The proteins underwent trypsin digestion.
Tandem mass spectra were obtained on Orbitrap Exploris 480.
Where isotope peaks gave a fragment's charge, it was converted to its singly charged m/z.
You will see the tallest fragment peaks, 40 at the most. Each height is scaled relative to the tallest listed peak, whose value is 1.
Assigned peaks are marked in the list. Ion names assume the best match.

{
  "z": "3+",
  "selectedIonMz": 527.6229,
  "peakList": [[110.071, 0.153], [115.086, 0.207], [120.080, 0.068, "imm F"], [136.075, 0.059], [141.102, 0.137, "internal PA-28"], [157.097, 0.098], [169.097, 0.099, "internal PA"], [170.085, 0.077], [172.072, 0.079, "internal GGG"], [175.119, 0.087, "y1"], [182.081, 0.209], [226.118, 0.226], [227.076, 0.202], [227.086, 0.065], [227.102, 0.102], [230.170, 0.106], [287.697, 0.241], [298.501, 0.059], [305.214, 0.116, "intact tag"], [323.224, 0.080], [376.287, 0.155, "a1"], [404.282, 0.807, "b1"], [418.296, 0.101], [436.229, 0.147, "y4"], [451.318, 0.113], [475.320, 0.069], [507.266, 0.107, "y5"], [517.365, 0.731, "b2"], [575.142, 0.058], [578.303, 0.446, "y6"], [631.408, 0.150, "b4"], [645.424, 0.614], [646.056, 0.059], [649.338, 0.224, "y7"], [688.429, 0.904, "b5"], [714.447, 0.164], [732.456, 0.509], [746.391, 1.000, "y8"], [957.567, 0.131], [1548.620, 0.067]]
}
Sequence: (tmtpro)-VIGGGM(ox)PAAAFGGR (99%)
Molecular formula: C63[13C]7H114N18[15N]2O19S
Bonds covered: 10 of 13
Neutral mass: 1579.847 Da